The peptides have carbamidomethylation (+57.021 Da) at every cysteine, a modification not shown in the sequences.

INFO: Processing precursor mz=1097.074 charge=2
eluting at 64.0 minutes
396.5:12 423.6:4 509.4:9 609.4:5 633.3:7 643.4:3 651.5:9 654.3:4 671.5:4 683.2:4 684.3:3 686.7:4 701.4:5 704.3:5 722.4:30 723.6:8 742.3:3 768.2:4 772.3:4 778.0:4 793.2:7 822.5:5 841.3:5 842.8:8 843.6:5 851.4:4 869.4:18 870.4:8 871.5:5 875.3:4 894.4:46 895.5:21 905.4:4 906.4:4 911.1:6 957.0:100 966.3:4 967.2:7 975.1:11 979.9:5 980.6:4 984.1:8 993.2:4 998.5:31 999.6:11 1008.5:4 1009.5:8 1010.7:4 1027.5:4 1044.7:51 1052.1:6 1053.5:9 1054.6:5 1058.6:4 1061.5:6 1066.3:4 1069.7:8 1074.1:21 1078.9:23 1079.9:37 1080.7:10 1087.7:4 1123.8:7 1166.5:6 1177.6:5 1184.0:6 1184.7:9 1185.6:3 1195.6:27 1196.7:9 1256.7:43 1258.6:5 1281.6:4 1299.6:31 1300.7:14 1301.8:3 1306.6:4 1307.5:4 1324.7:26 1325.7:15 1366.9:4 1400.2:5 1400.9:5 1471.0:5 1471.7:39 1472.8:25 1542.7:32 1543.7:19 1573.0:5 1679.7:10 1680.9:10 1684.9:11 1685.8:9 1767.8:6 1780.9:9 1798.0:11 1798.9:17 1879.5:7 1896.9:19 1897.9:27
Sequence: LLEASHAFEVSDTGNLIVSGK[Label:13C(6)]
Assignment confidence: high, 99%
Modified residues: a heavy SILAC label on K21
Molecular formula: C90[13C]6H155N25O33
Share of listed intensity explained: 53%
Backbone bonds with an ion: 10 of 20
Source protein: Fatty acid synthase (Fasn, P19096)
Location: 937-957
Species: Mus musculus
Observed mass: 2192.133 Da
Residues the ladder does not order: L1-S5, V10-S11, T13-L16, S19-K21
Fragment ions: {"894.4": "y9", "1471.7": "y14", "1542.7": "y15", "1299.6": "b12", "998.5": "b9", "722.4": "b7", "1897.9": "b18 13C", "1195.6": "y12", "1324.7": "y13", "1472.8": "y14 13C", "895.5": "y9 13C", "1896.9": "b18", "1543.7": "y15 13C", "869.4": "b8", "1325.7": "y13 13C", "1300.7": "b12 13C", "396.5": "y4", "999.6": "b9 13C", "1684.9": "b16", "975.1": "y19-H2O^2", "1798.0": "b17", "1679.7": "y16", "1680.9": "y16 13C", "1184.7": "b11", "651.5": "b6", "1685.8": "b16 13C", "1196.7": "y12 13C", "1780.9": "b17-NH3", "509.4": "y5", "1009.5": "y10", "870.4": "b8 13C", "723.6": "b7 13C", "633.3": "b6-H2O", "1166.5": "b11-H2O", "841.3": "a8", "704.3": "b7-H2O", "1177.6": "y12-H2O", "851.4": "b8-H2O", "1306.6": "y13-H2O", "1281.6": "b12-H2O", "1185.6": "b11 13C"}

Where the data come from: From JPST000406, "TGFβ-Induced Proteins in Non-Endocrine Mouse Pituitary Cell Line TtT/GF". The sample originates from Mus musculus. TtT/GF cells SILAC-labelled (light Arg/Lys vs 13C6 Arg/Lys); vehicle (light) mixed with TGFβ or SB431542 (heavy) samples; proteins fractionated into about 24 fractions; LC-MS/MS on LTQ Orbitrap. Sample conditions: strain: TtT/GF; material: cultured cells; silac mix: vehicle (light) and SB431542 TGFβ receptor I inhibitor (heavy); fraction: fraction 4. Protease used: trypsin. The instrument in this experiment was LTQ Orbitrap. Fragment tolerance: 0.5 m/z.